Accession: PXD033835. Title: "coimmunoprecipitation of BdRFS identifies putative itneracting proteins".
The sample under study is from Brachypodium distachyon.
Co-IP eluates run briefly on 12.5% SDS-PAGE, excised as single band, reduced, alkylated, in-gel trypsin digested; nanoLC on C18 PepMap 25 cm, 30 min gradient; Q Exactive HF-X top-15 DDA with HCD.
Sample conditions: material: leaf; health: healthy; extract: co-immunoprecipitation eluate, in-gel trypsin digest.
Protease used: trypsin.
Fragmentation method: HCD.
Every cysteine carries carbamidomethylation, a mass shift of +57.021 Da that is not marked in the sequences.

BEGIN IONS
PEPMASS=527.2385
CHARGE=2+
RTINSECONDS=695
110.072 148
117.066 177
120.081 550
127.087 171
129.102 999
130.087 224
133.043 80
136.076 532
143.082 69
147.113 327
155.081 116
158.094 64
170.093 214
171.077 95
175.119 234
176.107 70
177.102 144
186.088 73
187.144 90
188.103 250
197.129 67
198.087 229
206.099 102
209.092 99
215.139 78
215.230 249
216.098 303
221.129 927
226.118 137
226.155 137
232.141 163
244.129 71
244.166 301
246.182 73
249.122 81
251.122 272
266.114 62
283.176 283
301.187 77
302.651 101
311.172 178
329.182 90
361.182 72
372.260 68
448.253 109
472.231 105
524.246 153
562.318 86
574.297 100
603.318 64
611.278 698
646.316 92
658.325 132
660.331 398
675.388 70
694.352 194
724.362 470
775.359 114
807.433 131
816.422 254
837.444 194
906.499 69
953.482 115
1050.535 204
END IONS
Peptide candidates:
* MFDPDVSSR (prob. 90%)
Modified residues: none
Chemical formula: C44H68N12O16S
Calculated monoisotopic mass: 1052.4597 Da
Share of listed intensity explained: 14%
Backbone bonds with an ion: 4 of 8
Observed mass: 1052.462 Da
Order not shown by the fragments: M1-F2, P4-D5, V6-S8
Peak labels:
120.081: imm F
158.094: y1-NH3
175.119: y1
251.122: a2
448.253: y4
660.331: y6
775.359: y7
Another precursor seems to contribute: GGTLISYEGR [z=2] - b3 216.098, y2 232.141, b4 329.182, y3 361.182, y4 524.246, y5 611.278, y6 724.362, y7 837.444